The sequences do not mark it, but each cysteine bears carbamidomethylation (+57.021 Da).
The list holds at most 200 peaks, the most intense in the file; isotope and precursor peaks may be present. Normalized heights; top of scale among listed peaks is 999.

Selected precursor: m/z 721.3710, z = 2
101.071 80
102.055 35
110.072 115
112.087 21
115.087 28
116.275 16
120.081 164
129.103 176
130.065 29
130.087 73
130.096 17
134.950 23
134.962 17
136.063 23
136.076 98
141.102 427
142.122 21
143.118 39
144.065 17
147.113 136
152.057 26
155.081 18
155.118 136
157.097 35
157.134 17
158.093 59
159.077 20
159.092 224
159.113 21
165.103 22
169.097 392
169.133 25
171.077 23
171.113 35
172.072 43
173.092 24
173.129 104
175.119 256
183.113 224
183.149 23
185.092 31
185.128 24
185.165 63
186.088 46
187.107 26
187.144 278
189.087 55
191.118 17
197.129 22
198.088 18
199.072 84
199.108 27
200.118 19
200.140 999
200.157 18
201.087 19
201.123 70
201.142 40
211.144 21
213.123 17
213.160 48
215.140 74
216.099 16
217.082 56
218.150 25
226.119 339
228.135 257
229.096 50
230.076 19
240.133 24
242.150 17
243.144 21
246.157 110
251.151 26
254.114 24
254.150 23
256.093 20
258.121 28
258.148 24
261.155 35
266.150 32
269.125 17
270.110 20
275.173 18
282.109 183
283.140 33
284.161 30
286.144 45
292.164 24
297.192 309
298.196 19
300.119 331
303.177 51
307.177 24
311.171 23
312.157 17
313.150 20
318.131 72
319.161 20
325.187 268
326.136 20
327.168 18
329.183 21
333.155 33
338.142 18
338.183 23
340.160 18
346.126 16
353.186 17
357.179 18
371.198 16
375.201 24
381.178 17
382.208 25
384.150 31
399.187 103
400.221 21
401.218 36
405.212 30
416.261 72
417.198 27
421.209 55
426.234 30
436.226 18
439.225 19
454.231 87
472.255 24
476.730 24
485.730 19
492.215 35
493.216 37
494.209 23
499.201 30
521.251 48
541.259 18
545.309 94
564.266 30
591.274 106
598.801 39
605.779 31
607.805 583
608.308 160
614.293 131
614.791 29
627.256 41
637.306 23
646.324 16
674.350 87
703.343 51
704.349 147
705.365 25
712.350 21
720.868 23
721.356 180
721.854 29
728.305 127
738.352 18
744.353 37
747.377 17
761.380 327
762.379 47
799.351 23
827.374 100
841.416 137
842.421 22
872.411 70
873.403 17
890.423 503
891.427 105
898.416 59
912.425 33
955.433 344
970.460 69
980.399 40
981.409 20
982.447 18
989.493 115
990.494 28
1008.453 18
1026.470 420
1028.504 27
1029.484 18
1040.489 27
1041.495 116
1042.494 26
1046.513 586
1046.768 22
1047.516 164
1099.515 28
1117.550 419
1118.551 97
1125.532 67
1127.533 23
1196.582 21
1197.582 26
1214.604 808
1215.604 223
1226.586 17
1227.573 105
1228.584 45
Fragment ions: 175.119: y1 +R; 303.177: y2 +Q; 416.261: y3 +L; 545.309: y4 +E; 674.350: y5 +E; 761.380: y6 +S; 890.423: y7 +E; 989.493: y8 +V; 1046.513: y9 +G; 1117.550: y10 +A; 1214.604: y11 +P; 607.805: y11^2; 228.135: b2 +NL; 325.187: b3 +P; 1026.470: b10; 158.093: y1-NH3; 744.353: y6-NH3; 872.411: y7-H2O; 873.403: y7-NH3; 1028.504: y9-H2O; 1029.484: y9-NH3; 1196.582: y11-H2O; 1197.582: y11-NH3; 598.801: y11-H2O^2; 307.177: b3-H2O; 200.140: a2; 297.192: a3; 129.103: internal-GV-CO; 141.102: internal-PA-CO; 157.097: internal-GV; 169.097: internal-PA; 183.149: internal-LP-CO; 189.087: internal-ES-CO; 199.072: internal-ES-H2O; 211.144: internal-LP; 217.082: internal-ES; 226.119: internal-PAG; 242.150: internal-LQ; 346.126: internal-ESE; 357.179: internal-AGVE; 454.231: internal-PAGVE; 541.259: internal-PAGVES; 101.071: Q immonium; 102.055: E immonium; 112.087: R-NH3 immonium; 298.196: a3 M+1; 608.308: y11^2 M+1; 762.379: y6 M+1; 891.427: y7 M+1; 990.494: y8 M+1; 1047.516: y9 M+1; 1118.551: y10 M+1; 1215.604: y11 M+1
Proposed peptide: NLPAGVESEELQR (near certain, 99%)
Modified residues: none
Elemental formula: C60H100N18O23
Calculated mass: 1440.7209 Da
Precursor mass error: +4.6 ppm
Share of listed intensity explained: 56%
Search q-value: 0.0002
Protein match: RRM domain-containing protein (rbd-1, Q9XU67)
Residues: 489-501
Species: Caenorhabditis elegans
Measured neutral mass: 1440.727 Da

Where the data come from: The study's record names Caenorhabditis elegans and Homo sapiens. The digestion used trypsin. For these measurements the instrument was Q Exactive HF and fragmentation was done by HCD.